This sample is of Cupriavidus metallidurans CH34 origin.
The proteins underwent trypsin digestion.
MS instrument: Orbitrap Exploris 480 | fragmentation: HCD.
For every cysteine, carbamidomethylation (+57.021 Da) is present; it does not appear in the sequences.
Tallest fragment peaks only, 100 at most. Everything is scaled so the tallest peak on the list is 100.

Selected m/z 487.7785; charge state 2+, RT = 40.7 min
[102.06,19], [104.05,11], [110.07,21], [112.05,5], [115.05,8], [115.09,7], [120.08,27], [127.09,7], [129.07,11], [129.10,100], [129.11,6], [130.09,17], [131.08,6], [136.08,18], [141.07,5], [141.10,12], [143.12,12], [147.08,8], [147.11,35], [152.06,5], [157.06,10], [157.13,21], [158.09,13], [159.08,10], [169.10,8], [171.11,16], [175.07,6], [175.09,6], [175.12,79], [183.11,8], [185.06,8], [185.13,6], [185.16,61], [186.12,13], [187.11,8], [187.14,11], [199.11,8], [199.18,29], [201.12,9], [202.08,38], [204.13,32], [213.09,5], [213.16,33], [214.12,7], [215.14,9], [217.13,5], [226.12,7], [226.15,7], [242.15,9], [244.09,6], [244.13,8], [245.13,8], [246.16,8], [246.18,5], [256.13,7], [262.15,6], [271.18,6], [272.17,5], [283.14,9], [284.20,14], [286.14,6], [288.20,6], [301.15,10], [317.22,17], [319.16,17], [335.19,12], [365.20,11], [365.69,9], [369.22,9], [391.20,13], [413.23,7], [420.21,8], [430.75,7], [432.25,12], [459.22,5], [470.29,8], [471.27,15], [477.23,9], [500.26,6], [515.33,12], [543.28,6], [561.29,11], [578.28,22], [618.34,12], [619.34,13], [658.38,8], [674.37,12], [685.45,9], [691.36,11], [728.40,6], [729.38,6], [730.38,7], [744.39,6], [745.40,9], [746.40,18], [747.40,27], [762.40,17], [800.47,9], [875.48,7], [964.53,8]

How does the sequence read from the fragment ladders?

The 2+ precursor at m/z 487.7785 corresponds to a neutral mass of 973.542 Da.

y ions in order from the C-terminus, measured from water plus a proton (19.018):
y1 147.11: +128.09 = K
y2 204.13: +57.02 = G
y3 319.16: +115.03 = maybe D
y4 420.21: +101.05 = T
y5 477.23: +57.02 = G
y6 578.28: +101.05 = T
y7 691.36: +113.08 = L/I
y8 762.40: +71.04 = A
y9 875.48: +113.08 = L/I
What is left from the last y ion to MH+: 99.07 = V

Reading the b ions from the N-terminus, with a proton (1.007) as the start:
b2 213.16: +212.15 = a gap that may be L/I + V (this step gives no order)
b3 284.20: +71.04 = A

Partial sequence: VLALTGT<115.03>GK. Mass does not tell L from I, so L stands for either.

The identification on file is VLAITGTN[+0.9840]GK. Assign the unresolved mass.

Gap 115.03 -> N[+0.9840] (115.027)
The whole peptide comes to 973.544 Da, against 973.542 measured.

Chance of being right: 0.99
Ions assigned: 147.11 = y(1) | 204.13 = y(2) | 319.16 = y(3) | 420.21 = y(4) | 477.23 = y(5) | 578.28 = y(6) | 691.36 = y(7) | 762.40 = y(8) | 875.48 = y(9) | 213.16 = b(2) | 284.20 = b(3) | 129.10 = y(1)-H2O | 130.09 = y(1)-NH3 | 186.12 = y(2)-H2O | 187.11 = y(2)-NH3 | 301.15 = y(3)-H2O | 459.22 = y(5)-H2O | 744.39 = y(8)-H2O | 185.16 = a(2)